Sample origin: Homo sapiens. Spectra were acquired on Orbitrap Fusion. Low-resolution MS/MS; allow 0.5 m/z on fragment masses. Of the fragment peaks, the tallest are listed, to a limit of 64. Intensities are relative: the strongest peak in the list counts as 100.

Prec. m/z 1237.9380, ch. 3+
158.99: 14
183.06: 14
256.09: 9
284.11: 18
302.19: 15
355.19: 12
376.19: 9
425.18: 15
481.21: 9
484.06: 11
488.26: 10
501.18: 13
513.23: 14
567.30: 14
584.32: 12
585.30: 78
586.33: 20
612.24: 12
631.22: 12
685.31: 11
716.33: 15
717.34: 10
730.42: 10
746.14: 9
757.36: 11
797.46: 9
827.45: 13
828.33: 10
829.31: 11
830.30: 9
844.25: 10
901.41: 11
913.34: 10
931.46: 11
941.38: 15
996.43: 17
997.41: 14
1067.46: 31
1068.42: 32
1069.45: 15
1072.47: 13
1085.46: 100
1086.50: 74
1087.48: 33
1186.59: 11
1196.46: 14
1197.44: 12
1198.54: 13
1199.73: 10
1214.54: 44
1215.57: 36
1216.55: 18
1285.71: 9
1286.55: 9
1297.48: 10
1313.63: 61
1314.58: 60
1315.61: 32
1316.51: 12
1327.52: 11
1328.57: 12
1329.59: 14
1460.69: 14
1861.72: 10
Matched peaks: none
Shortlist: unidentified